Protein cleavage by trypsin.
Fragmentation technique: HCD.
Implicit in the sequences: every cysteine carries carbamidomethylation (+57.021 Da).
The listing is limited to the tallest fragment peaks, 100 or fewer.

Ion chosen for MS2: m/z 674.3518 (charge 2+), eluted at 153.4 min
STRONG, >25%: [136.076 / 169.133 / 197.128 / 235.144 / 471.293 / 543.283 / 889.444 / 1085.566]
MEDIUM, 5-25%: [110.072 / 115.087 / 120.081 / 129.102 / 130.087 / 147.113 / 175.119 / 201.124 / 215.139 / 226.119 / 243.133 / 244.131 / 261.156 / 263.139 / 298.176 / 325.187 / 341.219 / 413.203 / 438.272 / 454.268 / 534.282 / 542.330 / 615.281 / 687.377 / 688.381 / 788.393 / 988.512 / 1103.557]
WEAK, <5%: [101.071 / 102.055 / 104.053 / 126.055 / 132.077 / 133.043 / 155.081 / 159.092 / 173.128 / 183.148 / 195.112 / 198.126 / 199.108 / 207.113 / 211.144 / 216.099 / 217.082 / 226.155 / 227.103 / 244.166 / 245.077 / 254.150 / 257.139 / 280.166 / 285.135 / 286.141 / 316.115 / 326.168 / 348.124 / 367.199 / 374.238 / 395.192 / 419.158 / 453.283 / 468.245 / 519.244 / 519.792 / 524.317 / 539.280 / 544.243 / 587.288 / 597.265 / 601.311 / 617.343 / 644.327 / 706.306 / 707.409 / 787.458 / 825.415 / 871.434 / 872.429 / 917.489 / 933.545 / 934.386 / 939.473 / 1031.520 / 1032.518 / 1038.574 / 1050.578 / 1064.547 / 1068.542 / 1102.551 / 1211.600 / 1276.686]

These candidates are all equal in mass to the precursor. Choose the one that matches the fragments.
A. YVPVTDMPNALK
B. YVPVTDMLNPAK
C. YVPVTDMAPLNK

Select C (YVPVTDMAPLNK). The b and y ion matches total 8 for A, 8 for B and 11 for C.

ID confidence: 99%
Peak labels:
104.053 → imm(M)
129.102 → y1-H2O
130.087 → y1-NH3
136.076 → imm(Y)
147.113 → y1
169.133 → int. VP-CO
173.128 → int. VT-CO
183.148 → int. PL-CO
197.128 → int. VP
201.124 → int. VT
211.144 → int. PL
217.082 → int. TD
235.144 → a2
244.131 → y2-NH3
261.156 → y2
263.139 → b2
280.166 → int. PVT-H2O
298.176 → int. PVT
325.187 → int. PLN
348.124 → int. TDM
374.238 → y3
413.203 → int. PVTD
419.158 → int. TDMA
453.283 → y4-H2O
454.268 → y4-NH3
471.293 → y4
534.282 → y10-H2O++
542.330 → y5
543.283 → y10++
544.243 → int. PVTDM
615.281 → int. PVTDMA
788.393 → y7
871.434 → y8-H2O
889.444 → y8
988.512 → y9
1068.542 → y10-NH3
1085.566 → y10